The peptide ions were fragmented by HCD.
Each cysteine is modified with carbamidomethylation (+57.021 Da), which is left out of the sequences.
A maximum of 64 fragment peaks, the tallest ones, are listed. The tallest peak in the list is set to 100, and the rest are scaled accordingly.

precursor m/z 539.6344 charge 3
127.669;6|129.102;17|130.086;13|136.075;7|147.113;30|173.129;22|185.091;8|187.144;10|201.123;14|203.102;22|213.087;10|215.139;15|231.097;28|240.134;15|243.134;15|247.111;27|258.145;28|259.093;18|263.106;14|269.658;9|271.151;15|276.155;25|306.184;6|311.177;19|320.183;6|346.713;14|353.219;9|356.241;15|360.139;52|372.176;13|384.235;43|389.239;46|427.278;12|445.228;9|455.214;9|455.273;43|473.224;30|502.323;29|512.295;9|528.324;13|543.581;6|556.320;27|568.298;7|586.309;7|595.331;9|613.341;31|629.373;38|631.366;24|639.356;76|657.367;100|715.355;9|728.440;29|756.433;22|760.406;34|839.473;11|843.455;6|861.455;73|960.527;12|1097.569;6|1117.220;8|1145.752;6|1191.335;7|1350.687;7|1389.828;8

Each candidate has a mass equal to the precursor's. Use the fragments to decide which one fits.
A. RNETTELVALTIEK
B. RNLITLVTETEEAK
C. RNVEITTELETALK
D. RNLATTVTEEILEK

D fits best. b and y ions with a match: 4 for A, 3 for B, 2 for C and 14 for D.

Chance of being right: 0.99
Explained peaks:
  129.102 y1-H2O
  130.086 y1-NH3
  147.113 y1
  173.129 int TV-CO
  185.091 int TT-H2O
  201.123 int TV
  203.102 int TT
  213.087 int TE-H2O
  215.139 int EI-CO
  231.097 int TE
  243.134 int EI
  258.145 y2-H2O
  259.093 int EE
  269.658 b5-H2O^2
  271.151 b2
  276.155 y2
  320.183 b6-H2O^2
  356.241 a3
  360.139 int TEE
  372.176 int EEI
  384.235 b3
  389.239 y3
  427.278 a4
  455.273 b4
  473.224 int TEEI
  502.323 y4
  528.324 a5
  556.320 b5
  629.373 a6
  631.366 y5
  639.356 b6-H2O
  657.367 b6
  728.440 a7
  756.433 b7
  760.406 y6
  839.473 b8-H2O
  861.455 y7
  960.527 y8